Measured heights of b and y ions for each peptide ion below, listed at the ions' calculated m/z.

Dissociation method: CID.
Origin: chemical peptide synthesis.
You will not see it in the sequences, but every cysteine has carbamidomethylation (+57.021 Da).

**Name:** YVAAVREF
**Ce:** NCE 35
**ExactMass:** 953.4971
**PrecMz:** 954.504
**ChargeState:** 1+
m/z	I [%]	label
334.176	22.0	b3
405.213	38.0	b4
451.230	10.0	y3
504.282	22.0	b5
550.298	7.0	y4
621.336	17.0	y5
660.383	100.0	b6
692.373	16.0	y6
789.425	86.0	b7
791.441	3.0	y7

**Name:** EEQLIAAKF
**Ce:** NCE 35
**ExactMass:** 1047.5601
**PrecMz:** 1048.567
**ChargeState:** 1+
m/z	I [%]	label
365.218	3.0	y3
387.151	14.0	b3
436.255	22.0	y4
500.235	24.0	b4
549.340	22.0	y5
613.319	34.0	b5
662.424	4.0	y6
684.356	44.0	b6
755.393	100.0	b7
790.482	10.0	y7
883.488	36.0	b8
919.525	7.0	y8

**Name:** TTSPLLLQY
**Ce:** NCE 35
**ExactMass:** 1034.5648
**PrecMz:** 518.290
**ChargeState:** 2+
m/z	I [%]	label
182.081	13.0	y1
290.135	1.0	b3
310.140	20.0	y2
423.224	94.0	y3
500.271	21.0	b5
536.308	9.0	y4
613.356	100.0	b6
726.440	21.0	b7
746.445	5.0	y6
833.477	2.0	y7
854.498	23.0	b8

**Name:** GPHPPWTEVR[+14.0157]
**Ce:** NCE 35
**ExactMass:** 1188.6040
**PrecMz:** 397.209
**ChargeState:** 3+
m/z	I [%]	label
189.135	2.0	y1
209.126	1.0	y3++
243.627	1.0	b5++
259.650	21.0	y4++
288.203	18.0	y2
292.140	7.0	b3
336.666	65.0	b6++
352.690	100.0	y5++
387.190	36.0	b7++
389.193	2.0	b4
417.246	32.0	y3
449.743	11.0	y7++
451.711	12.0	b8++
486.246	2.0	b5
501.246	2.0	b9++
518.293	40.0	y4
672.325	10.0	b6
773.373	2.0	b7

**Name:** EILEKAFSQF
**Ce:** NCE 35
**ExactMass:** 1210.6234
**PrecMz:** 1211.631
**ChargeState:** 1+
m/z	I [%]	label
356.218	2.0	b3
485.261	21.0	b4
528.245	5.0	y4
599.282	3.0	y5
613.356	22.0	b5
684.393	77.0	b6
727.377	50.0	y6
831.461	100.0	b7
856.420	33.0	y7
918.493	44.0	b8
969.504	39.0	y8
1046.552	94.0	b9
1082.588	8.0	y9

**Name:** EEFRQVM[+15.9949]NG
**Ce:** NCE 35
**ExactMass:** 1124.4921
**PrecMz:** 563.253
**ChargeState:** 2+
m/z	I [%]	label
190.082	42.5	y2
259.092	12.5	b2
337.118	100.0	y3
360.677	5.0	y6++
395.198	5.0	b6++
406.161	7.5	b3
434.211	7.5	y7++
436.186	17.5	y4
468.716	27.5	b7++
498.732	5.0	y8++
525.737	75.0	b8++
564.245	5.0	y5
690.321	15.0	b5
720.346	25.0	y6
789.389	65.0	b6
867.414	27.5	y7
936.424	90.0	b7

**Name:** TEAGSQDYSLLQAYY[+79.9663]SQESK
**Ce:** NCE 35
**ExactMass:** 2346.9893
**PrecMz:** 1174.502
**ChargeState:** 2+
m/z	I [%]	label
363.187	2.0	y3
491.246	3.0	y4
574.247	2.0	b6
578.278	20.0	y5
689.274	6.0	b7
705.321	1.0	y11++
821.308	57.0	y6
852.337	6.0	b8
887.882	1.0	y14++
939.369	5.0	b9
951.911	3.0	y15++
984.371	68.0	y7
995.427	4.0	y16++
1023.938	10.0	y17++
1052.453	10.0	b10
1055.408	100.0	y8
1059.457	32.0	y18++
1123.978	1.0	y19++
1165.537	6.0	b11
1183.467	2.0	y9
1293.596	24.0	b12
1296.551	73.0	y10
1364.633	23.0	b13
1409.635	32.0	y11
1496.667	55.0	y12
1527.696	18.0	b14
1659.730	24.0	y13
1770.726	13.0	b15
1774.757	15.0	y14
1857.758	1.0	b16
1985.816	3.0	b17
1989.848	1.0	y16